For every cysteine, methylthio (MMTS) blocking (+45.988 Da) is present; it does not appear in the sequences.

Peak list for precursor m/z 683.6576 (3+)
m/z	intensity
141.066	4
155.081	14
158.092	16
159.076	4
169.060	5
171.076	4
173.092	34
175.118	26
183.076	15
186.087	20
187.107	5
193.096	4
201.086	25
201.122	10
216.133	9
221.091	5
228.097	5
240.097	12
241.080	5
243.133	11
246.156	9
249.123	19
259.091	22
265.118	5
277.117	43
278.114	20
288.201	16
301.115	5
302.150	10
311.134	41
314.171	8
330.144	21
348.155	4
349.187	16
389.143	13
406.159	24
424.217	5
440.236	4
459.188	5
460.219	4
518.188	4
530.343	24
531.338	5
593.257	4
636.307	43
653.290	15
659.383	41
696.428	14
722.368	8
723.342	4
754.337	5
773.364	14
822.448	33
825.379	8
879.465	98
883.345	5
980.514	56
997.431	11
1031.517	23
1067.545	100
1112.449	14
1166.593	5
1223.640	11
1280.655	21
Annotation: internal TG-H2O at 141.066 | y(1)-NH3+ at 158.092 | internal TG at 159.076 | a(2)+ at 173.092 | y(1)+ at 175.118 | b(2)-H2O+ at 183.076 | internal VS at 187.107 | internal YG-CO at 193.096 | b(2)+ at 201.086 | internal YG at 221.091 | internal EE-H2O at 241.080 | internal FE-CO at 249.123 | internal EE at 259.091 | internal FE at 277.117 | internal YGG at 278.114 | y(2)+ at 288.201 | b(3)-H2O+ at 330.144 | b(3)+ at 348.155 | internal FEE at 406.159 | y(6)++ at 440.236 | b(4)-H2O+ at 459.188 | y(3)+ at 530.343 | y(4)+ at 659.383 | y(12)++ at 722.368 | y(5)+ at 822.448 | y(6)+ at 879.465 | b(8)+ at 883.345 | y(7)+ at 980.514 | y(8)+ at 1067.545 | y(10)+ at 1223.640 | y(11)+ at 1280.655
Putative peptide: EAFEEYGGVSTGYEK(gg)IR [90%]
Modified residues: a diglycine remnant of ubiquitin on K15
Mass error: +1.1 ppm
Explained intensity: 65%
Source protein: Uridine permease (FUI1, P38196)
Taxon: Saccharomyces cerevisiae
Residues the ladder does not order: E1-A2

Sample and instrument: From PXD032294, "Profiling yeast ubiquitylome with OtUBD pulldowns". The sample was prepared from Saccharomyces cerevisiae. Conditions of this sample: material: whole cell lysate, affinity pulldown eluate; medium: YPD; time: mid-exponential phase. Protein digestion was performed with trypsin. The instrument in this experiment was Q Exactive.